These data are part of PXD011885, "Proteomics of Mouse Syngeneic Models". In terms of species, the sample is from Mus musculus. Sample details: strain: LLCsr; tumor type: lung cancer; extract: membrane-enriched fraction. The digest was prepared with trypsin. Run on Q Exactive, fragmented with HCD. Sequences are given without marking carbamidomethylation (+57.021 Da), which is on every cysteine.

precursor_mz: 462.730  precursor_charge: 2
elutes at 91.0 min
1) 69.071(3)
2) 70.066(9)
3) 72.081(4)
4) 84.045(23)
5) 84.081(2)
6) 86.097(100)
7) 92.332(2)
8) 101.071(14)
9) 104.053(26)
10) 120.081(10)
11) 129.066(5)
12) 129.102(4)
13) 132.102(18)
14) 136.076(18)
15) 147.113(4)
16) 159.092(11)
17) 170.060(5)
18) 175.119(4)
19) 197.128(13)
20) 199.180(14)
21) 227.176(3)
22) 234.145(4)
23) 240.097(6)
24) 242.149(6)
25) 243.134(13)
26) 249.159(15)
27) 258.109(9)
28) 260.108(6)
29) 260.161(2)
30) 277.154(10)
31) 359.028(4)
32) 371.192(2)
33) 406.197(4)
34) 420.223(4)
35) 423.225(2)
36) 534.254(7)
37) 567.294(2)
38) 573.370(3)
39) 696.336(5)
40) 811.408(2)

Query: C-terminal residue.
Leucine or isoleucine (L/I)

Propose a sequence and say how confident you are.
YLEQMQI
Assignment confidence: very strong, 98%
Lower-ranked matches: none

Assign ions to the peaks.
imm E-H2O 84.045, imm L/I 86.097, imm Q 101.071, imm M 104.053, y1+ 132.102, imm Y 136.076, internal EQ-H2O 240.097, y2-H2O+ 242.149, y2-NH3+ 243.134, a2+ 249.159, internal EQ 258.109, internal QM 260.108, y2+ 260.161, b2+ 277.154, internal LEQ 371.192, b3+ 406.197, b4+ 534.254

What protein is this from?
Amyloid beta precursor like protein 2 (Aplp2, Q06335), residues 701 to 707; the same sequence is also encoded elsewhere (other genes: 1).